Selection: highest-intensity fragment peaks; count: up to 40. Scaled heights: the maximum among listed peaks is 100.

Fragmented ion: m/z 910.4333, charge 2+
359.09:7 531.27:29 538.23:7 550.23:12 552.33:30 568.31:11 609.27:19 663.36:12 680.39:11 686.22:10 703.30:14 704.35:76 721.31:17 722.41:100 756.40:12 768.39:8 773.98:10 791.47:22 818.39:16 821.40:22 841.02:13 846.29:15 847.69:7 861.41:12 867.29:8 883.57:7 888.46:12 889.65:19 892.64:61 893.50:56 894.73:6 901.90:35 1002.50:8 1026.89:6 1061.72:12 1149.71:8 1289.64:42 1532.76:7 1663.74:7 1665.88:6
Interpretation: [TMT6plex]-EGDTSVNENQDLNR
Reliability: good
Mods: a TMT 6/10/11-plex tag on the N-terminus
Formula: C69[13C]4H119N22[15N]O31
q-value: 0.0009
Observed mass: 1818.852 Da
Residues whose order the peaks leave open: T4-V6, N9-R14
Fragment ions:
888.46: y7
1002.50: y8 +N
1289.64: y11 +TSV
703.30: y12++ +D
359.09: b1 +[TMT6plex]-E
531.27: b3 +GD
818.39: b6 +TSV
1061.72: b8 +NE
722.41: y13-H2O++
901.90: p-H2O++

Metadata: In terms of species, the sample is from Homo sapiens. Sample details: fraction: 2. The enzyme used for digestion was trypsin. Fragmentation: CID; instrument: Orbitrap Fusion Lumos. Low-resolution MS/MS; allow 0.5 m/z on fragment masses.